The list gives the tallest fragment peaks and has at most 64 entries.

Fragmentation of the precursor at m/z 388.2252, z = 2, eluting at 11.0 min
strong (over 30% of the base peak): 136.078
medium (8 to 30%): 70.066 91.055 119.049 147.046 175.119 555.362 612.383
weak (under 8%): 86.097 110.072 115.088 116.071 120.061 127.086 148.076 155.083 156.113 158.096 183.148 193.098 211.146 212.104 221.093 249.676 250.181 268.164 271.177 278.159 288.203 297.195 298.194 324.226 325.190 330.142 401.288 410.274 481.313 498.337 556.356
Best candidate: YGGPLLR
Estimated confidence: 0.99
Theoretical neutral mass: 774.4388 Da
Precursor error: -3.8 ppm
Explained intensity: 79%
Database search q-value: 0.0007
Neutral mass: 774.436 Da
Order not shown by the fragments: none
Interpreted peaks:
m/z 70.066: immonium P
m/z 86.097: immonium L/I
m/z 127.086: internal-GP-CO
m/z 136.078: immonium Y
m/z 155.083: internal-GP
m/z 175.119: y1
m/z 183.148: internal-PL-CO
m/z 193.098: a2
m/z 211.146: internal-PL
m/z 212.104: internal-GGP
m/z 221.093: b2
m/z 249.676: y4 2+
m/z 250.181: y4 2+ isotope
m/z 268.164: internal-GPL
m/z 271.177: y2-NH3
m/z 288.203: y2
m/z 324.226: internal-PLL
m/z 325.190: internal-GGPL
m/z 401.288: y3
m/z 481.313: y4-NH3
m/z 498.337: y4
m/z 555.362: y5
m/z 556.356: y5 isotope
m/z 612.383: y6

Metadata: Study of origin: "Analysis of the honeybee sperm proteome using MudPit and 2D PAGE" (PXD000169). organism=Apis mellifera. Conditions of this sample: material: sperm; time: adult male, 2-3 weeks after emergence; method: MudPIT, strong cation exchange then C18, Agilent QTOF. Digestion of the proteins employed trypsin.